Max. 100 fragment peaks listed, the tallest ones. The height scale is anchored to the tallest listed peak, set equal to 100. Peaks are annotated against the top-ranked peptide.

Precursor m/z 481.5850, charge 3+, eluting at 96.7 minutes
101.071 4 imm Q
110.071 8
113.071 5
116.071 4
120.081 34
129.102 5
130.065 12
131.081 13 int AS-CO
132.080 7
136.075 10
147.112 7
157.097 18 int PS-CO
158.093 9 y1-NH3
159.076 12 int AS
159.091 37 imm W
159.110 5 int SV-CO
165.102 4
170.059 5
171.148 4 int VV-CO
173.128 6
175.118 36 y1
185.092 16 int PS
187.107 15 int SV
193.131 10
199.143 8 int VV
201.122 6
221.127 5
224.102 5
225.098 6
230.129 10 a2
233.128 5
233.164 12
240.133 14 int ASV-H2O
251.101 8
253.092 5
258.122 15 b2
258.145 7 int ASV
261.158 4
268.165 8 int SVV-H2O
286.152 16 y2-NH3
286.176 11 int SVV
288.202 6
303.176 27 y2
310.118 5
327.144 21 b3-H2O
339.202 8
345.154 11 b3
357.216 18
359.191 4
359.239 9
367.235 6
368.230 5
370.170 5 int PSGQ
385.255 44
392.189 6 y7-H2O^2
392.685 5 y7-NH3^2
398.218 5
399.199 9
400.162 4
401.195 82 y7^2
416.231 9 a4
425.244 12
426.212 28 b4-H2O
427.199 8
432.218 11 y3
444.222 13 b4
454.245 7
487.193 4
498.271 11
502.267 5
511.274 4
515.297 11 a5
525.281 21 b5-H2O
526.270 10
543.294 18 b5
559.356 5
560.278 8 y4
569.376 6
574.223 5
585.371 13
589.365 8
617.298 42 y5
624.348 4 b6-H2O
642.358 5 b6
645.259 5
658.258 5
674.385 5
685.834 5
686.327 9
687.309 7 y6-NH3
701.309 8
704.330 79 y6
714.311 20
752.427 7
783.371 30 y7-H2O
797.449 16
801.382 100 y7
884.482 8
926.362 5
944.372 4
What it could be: {"WASVVVPSGQEQR": "almost certain, 99%"}
Modified residues: none
Calculated monoisotopic mass: 1441.7314 Da
Matched intensity: 62%
Bond coverage: 11 of 12

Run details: The sample was obtained from Homo sapiens. Recorded for this sample: material: colorectal tissue, microdissected cells (FFPE); clinical group: cancer. Fragmentation: HCD.